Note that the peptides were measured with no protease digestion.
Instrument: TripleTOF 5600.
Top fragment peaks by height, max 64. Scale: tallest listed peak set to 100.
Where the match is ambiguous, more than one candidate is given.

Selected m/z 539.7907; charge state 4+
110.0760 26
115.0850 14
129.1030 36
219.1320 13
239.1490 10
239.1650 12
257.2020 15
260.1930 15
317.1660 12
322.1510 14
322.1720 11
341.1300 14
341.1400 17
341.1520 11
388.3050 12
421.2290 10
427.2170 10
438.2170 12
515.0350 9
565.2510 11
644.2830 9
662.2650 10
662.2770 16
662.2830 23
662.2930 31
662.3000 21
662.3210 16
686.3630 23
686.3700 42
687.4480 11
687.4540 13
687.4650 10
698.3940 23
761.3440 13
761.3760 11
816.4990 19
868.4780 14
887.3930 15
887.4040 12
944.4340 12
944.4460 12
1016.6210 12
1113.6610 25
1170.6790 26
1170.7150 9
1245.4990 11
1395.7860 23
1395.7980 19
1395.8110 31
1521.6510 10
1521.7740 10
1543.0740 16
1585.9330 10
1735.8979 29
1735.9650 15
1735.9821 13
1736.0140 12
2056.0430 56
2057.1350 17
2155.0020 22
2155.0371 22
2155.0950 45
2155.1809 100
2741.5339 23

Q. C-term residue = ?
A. Leucine or isoleucine [L/I].

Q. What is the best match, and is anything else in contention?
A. VPSHPQDPQGPSLEWLKKL [99%]

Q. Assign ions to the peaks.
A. 260.1930 -> y2, 388.3050 -> y3, 687.4540 -> y5, 816.4990 -> y6, 1016.6210 -> y8, 1113.6610 -> y9, 1170.6790 -> y10, 1395.7980 -> y12, 698.3940 -> y12^2, 1735.9650 -> y15, 868.4780 -> y15^2, 2057.1350 -> y18, 686.3630 -> y18^3, 421.2290 -> b4, 761.3440 -> b7, 662.3210 -> b13-NH3^2, 322.1510 -> int(PSH), 341.1400 -> int(PQD), 427.2170 -> int(PSLE), 662.2930 -> int(PSHPQD)

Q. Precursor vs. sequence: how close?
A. The m/z calculates to 539.7929, so the error is -4.1 ppm.